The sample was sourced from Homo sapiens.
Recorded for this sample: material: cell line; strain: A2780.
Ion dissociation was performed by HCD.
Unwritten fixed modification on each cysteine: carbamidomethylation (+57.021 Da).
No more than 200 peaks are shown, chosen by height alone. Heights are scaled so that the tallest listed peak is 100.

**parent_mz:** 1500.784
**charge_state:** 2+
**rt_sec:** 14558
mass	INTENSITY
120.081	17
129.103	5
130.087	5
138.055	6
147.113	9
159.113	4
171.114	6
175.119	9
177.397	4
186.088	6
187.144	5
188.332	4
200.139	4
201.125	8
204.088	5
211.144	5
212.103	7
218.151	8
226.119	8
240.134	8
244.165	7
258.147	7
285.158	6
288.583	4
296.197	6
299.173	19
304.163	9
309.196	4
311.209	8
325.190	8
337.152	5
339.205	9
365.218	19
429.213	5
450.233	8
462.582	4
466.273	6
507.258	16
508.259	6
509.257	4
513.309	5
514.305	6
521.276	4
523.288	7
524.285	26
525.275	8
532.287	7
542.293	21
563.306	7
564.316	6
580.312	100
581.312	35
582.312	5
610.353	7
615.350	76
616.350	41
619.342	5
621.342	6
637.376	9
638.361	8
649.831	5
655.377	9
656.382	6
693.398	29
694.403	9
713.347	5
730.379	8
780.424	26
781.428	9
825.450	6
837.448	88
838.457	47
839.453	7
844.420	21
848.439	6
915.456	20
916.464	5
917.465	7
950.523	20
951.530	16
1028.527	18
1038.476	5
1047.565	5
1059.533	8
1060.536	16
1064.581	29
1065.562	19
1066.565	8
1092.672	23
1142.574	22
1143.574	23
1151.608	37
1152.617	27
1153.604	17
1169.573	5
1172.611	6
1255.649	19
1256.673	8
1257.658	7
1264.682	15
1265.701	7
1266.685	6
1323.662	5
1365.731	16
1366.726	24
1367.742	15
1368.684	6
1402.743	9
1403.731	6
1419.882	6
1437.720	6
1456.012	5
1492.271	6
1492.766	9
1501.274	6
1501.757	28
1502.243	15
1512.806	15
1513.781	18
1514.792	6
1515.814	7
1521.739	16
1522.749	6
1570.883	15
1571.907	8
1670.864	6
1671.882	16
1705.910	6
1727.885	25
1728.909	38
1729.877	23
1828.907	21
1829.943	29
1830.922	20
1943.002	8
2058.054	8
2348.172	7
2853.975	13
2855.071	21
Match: LGSVGQLSTTDLTGGTFTLSNIGSIGGTFAK (confidence 99%)
Formula: C131H214N34O46; Theoretical neutral mass: 2999.5451 Da; Bonds covered: 23 of 30; Measured neutral mass: 2999.553 Da; Order not fixed by the main ion series: L1-G2, V4-Q6, S8-D11, G15-T16
Peak assignments: immonium F = 120.081; y(1)-18 = 129.103; y(1)-17 = 130.087; y(1) = 147.113; b(2) = 171.114; int(GQ) = 186.088; y(2)-18 = 200.139; y(2)-17 = 201.125; y(2) = 218.151; b(3)-18 = 240.134; b(3) = 258.147; int(VGQ) = 285.158; int(GQL) = 299.173; b(4)-18 = 339.205; y(3) = 365.218; y(4) = 466.273; y(5) = 523.288; b(6)-18 = 524.285; b(6)-17 = 525.275; b(6) = 542.293; y(6) = 580.312; y(6) isotope = 581.312; y(6) 2nd isotope = 582.312; b(7)-18 = 637.376; b(7)-17 = 638.361; b(7) = 655.377; b(7) isotope = 656.382; y(7) = 693.398; y(7) isotope = 694.403; y(8) = 780.424; y(8) isotope = 781.428; b(9)-18 = 825.450; y(9) = 837.448; y(9) isotope = 838.457; y(9) 2nd isotope = 839.453; y(10) = 950.523; y(10) isotope = 951.530; y(11)-17 = 1047.565; b(11) = 1059.533; y(11) = 1064.581; y(12) = 1151.608; y(12) isotope = 1152.617; b(12) = 1172.611; b(13)-18 = 1255.649; y(13) = 1264.682; y(14) = 1365.731; y(14) isotope = 1366.726; parent-17^2 = 1492.271; parent-17^2 isotope = 1492.766; y(15) = 1512.806; y(17) = 1670.864; y(18) = 1727.885